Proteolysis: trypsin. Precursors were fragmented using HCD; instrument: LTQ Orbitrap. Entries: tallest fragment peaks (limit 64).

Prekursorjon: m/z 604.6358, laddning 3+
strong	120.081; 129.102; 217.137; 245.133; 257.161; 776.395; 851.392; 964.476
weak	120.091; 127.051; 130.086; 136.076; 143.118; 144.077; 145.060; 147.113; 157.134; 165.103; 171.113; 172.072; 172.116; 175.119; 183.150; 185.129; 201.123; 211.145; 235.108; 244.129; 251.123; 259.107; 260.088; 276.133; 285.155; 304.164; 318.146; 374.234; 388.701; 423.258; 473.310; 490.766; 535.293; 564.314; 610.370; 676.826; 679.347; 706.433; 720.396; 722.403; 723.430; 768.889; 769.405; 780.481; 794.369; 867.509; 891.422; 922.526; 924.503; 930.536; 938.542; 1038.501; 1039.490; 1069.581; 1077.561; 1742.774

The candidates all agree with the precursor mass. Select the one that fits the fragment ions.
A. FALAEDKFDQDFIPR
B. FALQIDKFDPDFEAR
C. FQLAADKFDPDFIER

C, which is FQLAADKFDPDFIER. Matched b and y ions per candidate: 1 for A, 2 for B and 11 for C.

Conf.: 99%
Annotated peaks: Imm-F = 120.081; y1 = 175.119; b2-NH3 = 259.107; b2 = 276.133; y2 = 304.164; y6++ = 388.701; y4 = 564.314; y11++ = 676.826; y5 = 679.347; y13++ = 768.889; y6 = 776.395; y7 = 891.422; y8 = 1038.501